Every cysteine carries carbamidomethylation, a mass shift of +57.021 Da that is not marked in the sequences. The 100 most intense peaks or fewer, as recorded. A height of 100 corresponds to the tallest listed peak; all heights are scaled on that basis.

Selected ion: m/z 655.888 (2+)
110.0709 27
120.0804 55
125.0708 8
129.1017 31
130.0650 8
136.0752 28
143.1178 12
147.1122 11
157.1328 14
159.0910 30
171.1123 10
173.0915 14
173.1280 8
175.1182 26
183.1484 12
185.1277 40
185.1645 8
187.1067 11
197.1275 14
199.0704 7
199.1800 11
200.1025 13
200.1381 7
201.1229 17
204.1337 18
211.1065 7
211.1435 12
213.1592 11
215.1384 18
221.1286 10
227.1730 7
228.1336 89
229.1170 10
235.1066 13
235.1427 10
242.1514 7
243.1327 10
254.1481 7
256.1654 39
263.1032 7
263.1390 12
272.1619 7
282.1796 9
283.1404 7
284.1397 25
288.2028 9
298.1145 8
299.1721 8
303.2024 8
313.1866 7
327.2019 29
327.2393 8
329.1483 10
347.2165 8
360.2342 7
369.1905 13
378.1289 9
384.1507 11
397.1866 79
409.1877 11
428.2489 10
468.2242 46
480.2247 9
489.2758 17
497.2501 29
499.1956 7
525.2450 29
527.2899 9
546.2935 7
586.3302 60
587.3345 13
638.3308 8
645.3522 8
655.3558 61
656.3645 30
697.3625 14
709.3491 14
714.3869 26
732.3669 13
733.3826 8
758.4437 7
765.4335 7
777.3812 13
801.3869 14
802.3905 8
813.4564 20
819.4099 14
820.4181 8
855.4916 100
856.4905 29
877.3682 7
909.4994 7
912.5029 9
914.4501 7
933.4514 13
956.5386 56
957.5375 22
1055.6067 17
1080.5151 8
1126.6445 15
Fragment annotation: 175.1182 -> y1, 288.2028 -> y2, 546.2935 -> y4, 645.3522 -> y5, 758.4437 -> y6, 855.4916 -> y7, 428.2489 -> y7^2+, 956.5386 -> y8, 1055.6067 -> y9, 1126.6445 -> y10, 185.1277 -> b2, 256.1654 -> b3, 157.1328 -> a2, 242.1514 -> int(AAV), 254.1481 -> int(AVT-H2O), 272.1619 -> int(AVT), 856.4905 -> y7 isotope, 957.5375 -> y8 isotope
Top candidate: LAAVTPLVEELR
Posterior probability: 0.99
Other contenders: none in contention
Modifications: none; Bonds covered: 9 of 11; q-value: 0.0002; Measured neutral mass: 1309.761 Da; Order taken from the database: L1-A2
Likely also present: VKHWITFNEPWVFSHAGYDVGK, 4+, precursor 655.08. Ions: 147.1122 -> y1, 204.1337 -> y2, 303.2024 -> y3, 709.3491 -> y7, 765.4335 -> b6, 912.5029 -> b7, 1080.5151 -> y10

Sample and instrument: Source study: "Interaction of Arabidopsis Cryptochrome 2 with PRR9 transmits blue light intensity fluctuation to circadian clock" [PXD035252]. The sample is from Arabidopsis thaliana. Cleavage enzyme: trypsin. Mass spectrometer Orbitrap Fusion Lumos, fragmentation HCD.